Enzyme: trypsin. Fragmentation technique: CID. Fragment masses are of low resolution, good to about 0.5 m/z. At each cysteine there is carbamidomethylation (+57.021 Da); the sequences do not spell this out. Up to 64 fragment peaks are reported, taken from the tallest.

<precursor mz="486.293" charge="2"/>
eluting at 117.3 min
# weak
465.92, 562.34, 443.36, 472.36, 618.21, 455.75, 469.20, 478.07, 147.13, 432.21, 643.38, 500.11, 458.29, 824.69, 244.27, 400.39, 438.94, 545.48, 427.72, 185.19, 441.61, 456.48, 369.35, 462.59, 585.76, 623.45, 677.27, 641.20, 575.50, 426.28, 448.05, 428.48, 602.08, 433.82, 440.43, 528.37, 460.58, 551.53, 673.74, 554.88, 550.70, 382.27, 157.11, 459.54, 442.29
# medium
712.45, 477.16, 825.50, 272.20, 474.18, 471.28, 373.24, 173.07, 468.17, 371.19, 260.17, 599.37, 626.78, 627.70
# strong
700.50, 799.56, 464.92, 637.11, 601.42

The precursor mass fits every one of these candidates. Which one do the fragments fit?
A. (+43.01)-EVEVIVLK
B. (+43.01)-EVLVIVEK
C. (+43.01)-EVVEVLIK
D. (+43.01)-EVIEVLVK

C: (+43.01)-EVVEVLIK.

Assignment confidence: 90%
Fragment ions:
* 147.13 = y_1
* 173.07 = b_1
* 244.27 = a_2
* 260.17 = y_2
* 272.20 = b_2
* 371.19 = b_3
* 373.24 = y_3
* 400.39 = y_7^2+
* 472.36 = y_4
* 477.16 = p-18^2+
* 599.37 = b_5
* 601.42 = y_5
* 700.50 = y_6
* 712.45 = b_6
* 799.56 = y_7
* 825.50 = b_7